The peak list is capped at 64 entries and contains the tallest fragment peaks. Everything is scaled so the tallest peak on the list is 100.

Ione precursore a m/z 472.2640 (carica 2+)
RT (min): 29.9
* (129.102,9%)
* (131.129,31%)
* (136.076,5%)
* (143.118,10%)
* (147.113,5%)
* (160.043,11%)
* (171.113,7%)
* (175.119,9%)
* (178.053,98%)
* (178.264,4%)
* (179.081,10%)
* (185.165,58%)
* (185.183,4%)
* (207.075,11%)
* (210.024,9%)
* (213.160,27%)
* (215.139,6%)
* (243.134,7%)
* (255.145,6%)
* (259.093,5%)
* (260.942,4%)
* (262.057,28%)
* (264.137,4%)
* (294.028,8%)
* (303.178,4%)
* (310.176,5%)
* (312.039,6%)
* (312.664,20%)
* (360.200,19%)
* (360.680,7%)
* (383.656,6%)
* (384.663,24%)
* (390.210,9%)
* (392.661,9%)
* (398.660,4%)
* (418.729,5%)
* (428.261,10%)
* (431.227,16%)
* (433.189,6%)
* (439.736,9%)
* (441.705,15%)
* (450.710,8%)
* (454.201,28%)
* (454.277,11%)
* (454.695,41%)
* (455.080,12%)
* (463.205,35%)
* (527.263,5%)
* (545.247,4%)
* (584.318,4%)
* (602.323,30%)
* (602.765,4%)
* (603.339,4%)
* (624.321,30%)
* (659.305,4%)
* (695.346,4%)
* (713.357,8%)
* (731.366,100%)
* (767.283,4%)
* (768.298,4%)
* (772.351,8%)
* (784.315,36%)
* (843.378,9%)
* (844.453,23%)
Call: VLEELGQR
How sure: 99%
Other possibilities: none
Calculated mass: 942.5134 Da | Backbone bonds with an ion: 6 of 7 | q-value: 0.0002 | Organism: Mus musculus | Order not shown by the fragments: E4-L5
Fragment assignments:
* (129.102,9%) <none>
* (131.129,31%) <none>
* (136.076,5%) <none>
* (143.118,10%) <none>
* (147.113,5%) <none>
* (160.043,11%) <none>
* (171.113,7%) <none>
* (175.119,9%) <y1>
* (178.053,98%) <none>
* (178.264,4%) <none>
* (179.081,10%) <none>
* (185.165,58%) <a2>
* (185.183,4%) <none>
* (207.075,11%) <none>
* (210.024,9%) <none>
* (213.160,27%) <b2>
* (215.139,6%) <none>
* (243.134,7%) <none>
* (255.145,6%) <none>
* (259.093,5%) <none>
* (260.942,4%) <none>
* (262.057,28%) <none>
* (264.137,4%) <none>
* (294.028,8%) <none>
* (303.178,4%) <y2>
* (310.176,5%) <none>
* (312.039,6%) <none>
* (312.664,20%) <none>
* (360.200,19%) <y3>
* (360.680,7%) <none>
* (383.656,6%) <none>
* (384.663,24%) <none>
* (390.210,9%) <none>
* (392.661,9%) <none>
* (398.660,4%) <none>
* (418.729,5%) <none>
* (428.261,10%) <none>
* (431.227,16%) <none>
* (433.189,6%) <none>
* (439.736,9%) <none>
* (441.705,15%) <none>
* (450.710,8%) <none>
* (454.201,28%) <none>
* (454.277,11%) <none>
* (454.695,41%) <none>
* (455.080,12%) <none>
* (463.205,35%) <none>
* (527.263,5%) <none>
* (545.247,4%) <none>
* (584.318,4%) <none>
* (602.323,30%) <y5>
* (602.765,4%) <none>
* (603.339,4%) <none>
* (624.321,30%) <none>
* (659.305,4%) <none>
* (695.346,4%) <none>
* (713.357,8%) <y6-H2O>
* (731.366,100%) <y6>
* (767.283,4%) <none>
* (768.298,4%) <none>
* (772.351,8%) <none>
* (784.315,36%) <none>
* (843.378,9%) <none>
* (844.453,23%) <y7>

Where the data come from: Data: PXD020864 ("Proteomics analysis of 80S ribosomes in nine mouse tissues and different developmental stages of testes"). Organism(s): Mus musculus. Conditions of this sample: material: brain; time: adult; extract: 80S ribosome (monosome) proteins. Proteolytic enzyme: trypsin. Instrument: Orbitrap Fusion Lumos; fragmentation: HCD.